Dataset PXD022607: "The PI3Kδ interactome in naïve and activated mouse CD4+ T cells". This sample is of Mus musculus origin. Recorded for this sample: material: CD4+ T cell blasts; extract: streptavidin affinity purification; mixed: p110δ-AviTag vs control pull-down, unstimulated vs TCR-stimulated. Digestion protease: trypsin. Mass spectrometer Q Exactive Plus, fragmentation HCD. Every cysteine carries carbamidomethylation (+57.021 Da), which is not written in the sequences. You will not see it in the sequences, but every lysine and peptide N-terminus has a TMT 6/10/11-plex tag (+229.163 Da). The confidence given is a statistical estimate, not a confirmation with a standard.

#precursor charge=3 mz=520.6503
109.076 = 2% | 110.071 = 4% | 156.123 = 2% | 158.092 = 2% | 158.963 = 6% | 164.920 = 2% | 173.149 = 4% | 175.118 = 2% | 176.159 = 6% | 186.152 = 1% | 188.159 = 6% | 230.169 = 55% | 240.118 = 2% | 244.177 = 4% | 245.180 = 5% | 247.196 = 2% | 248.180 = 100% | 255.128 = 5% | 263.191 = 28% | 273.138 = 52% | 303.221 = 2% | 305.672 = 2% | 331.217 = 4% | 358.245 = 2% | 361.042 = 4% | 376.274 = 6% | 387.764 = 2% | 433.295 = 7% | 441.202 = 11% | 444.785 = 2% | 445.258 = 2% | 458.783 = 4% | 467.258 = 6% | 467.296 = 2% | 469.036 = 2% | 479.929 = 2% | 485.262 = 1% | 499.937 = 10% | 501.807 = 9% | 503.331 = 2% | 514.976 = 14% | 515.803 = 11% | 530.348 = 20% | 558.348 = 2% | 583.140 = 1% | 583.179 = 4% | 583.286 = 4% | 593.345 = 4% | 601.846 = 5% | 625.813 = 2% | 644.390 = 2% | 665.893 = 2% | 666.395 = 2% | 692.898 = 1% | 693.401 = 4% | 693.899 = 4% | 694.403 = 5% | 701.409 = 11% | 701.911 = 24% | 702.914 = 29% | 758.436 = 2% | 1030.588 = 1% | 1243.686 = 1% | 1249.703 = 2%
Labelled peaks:
230.169	whole tag
530.348	y3
514.976	precursor-NH3+++
515.803	b5++
433.295	y2
376.274	y1
331.217	b1
458.783	b4++
303.221	a1
644.390	y4
558.348	y6++
445.258	b2
758.436	y5
Peptide candidates:
* TNKNNPGK, 90%
PTMs: only the fixed ones; Elemental formula: C59[13C]12H121N16[15N]3O19; Calculated mass: 1558.9400 Da; Cleavages seen: 7 of 7; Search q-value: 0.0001; Organism: Mus musculus